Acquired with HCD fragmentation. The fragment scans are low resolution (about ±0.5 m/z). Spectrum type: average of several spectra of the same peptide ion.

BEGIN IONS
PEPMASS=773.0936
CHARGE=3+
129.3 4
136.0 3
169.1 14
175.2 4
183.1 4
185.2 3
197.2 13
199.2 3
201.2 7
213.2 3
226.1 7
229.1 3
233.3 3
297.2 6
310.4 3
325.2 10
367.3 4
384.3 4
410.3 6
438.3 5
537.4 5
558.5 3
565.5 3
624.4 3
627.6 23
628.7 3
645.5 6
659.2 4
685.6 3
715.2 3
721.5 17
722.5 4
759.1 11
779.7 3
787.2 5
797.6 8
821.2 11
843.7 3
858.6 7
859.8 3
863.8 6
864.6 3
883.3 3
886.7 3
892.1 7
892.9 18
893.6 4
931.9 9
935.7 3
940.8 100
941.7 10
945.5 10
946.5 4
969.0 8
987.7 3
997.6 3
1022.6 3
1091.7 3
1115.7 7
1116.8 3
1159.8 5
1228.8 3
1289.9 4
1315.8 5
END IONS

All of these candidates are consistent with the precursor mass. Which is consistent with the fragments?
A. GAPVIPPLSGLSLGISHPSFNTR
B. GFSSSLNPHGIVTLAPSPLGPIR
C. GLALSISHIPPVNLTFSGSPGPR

A - GAPVIPPLSGLSLGISHPSFNTR. Ion types: b and y; matched: 19 for A, 1 for B and 5 for C.

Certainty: very high, 99%
Matched peaks: 129.3 = b2, 175.2 = y1, 226.1 = b3, 325.2 = b4, 438.3 = b5, 537.4 = y4, 624.4 = y5, 627.6 = y18+++, 721.5 = y6, 722.5 = y6 isotope, 787.2 = y15++, 843.7 = y16++, 858.6 = y7, 859.8 = y7 isotope, 892.1 = y17++, 931.9 = y18-H2O++, 940.8 = y18++, 945.5 = y8, 946.5 = y8 isotope, 1115.7 = y10, 1116.8 = y10 isotope, 1228.8 = y11, 1315.8 = y12